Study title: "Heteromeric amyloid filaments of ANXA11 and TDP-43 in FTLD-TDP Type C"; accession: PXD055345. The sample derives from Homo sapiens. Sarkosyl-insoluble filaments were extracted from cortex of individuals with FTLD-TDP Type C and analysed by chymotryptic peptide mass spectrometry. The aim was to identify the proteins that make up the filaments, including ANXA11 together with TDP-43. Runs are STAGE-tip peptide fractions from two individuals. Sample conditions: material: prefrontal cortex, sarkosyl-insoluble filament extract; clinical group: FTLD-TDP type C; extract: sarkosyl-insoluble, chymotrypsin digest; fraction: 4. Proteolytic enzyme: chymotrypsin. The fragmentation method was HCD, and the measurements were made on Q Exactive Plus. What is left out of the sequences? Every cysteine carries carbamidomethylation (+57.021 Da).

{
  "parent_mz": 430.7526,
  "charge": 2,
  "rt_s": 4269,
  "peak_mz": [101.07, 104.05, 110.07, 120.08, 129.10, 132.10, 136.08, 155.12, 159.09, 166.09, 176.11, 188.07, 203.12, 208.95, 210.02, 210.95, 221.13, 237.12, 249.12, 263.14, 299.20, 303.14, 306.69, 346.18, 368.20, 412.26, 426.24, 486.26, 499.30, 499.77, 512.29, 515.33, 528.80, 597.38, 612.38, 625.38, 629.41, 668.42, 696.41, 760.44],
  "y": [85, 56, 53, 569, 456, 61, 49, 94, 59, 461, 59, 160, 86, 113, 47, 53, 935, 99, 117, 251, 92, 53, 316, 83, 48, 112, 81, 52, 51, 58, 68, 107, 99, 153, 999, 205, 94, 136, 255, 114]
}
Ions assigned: 132.10 y1 +L, 515.33 y4 +NRL, 612.38 y5 +P, 306.69 y5++, 249.12 b2 +TF, 346.18 b3 +P, 221.13 a2, 368.20 internal PNR, 120.08 Imm-F
Call: TFPNRLL
Match confidence: 45%
Other contenders: FTPQVRL (prob. 5%)
Observed mass: 859.491 Da